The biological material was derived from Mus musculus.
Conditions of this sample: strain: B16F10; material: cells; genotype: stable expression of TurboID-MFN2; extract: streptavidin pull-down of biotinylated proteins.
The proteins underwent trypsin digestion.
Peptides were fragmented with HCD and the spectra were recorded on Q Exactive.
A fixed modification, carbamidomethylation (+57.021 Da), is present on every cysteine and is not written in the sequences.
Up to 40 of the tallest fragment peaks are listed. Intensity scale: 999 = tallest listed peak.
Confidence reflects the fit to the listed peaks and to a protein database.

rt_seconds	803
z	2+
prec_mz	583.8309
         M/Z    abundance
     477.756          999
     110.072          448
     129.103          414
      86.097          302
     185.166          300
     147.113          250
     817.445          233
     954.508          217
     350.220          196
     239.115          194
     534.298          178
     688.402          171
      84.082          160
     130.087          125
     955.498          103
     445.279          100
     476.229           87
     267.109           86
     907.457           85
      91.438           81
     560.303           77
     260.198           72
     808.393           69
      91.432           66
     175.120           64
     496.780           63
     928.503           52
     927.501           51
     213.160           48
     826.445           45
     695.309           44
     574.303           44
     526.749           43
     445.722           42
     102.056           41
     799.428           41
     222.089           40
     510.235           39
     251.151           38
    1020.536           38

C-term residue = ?
K = lysine.

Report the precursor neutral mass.
The m/z less the proton mass (1.00728), all multiplied by 2, is 1165.647 Da.

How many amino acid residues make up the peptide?
10 residues.

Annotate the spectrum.
- y1, 147.113
- y2, 260.198
- y4, 445.279
- y5, 560.303
- y6, 688.402
- y7, 817.445
- y8, 954.508
- y8^2, 477.756
- y9^2, 534.298
- b2, 213.160
- b3, 350.220
- y1-H2O, 129.103
- y1-NH3, 130.087
- y7-H2O, 799.428
- b8-NH3^2, 445.722
- a2, 185.166
- internal HE-CO, 239.115
- internal IH, 251.151
- internal HE, 267.109
- internal HEKD, 510.235
- immonium K-NH3, 84.082
- immonium L/I, 86.097
- immonium E, 102.056
- immonium H, 110.072

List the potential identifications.
VIHEKDGQIK (99%)

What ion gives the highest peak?
Assignment for m/z 477.756: y8^2, i.e. the last 8 residues (HEKDGQIK), charge 2+.

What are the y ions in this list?
y1, y2, y4, y5, y6, y7, y8 and y9.

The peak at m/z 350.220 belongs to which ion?
m/z 350.220 is assigned as b3, that is, the first 3 residues (VIH), charge 1+.

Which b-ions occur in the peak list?
b2 and b3.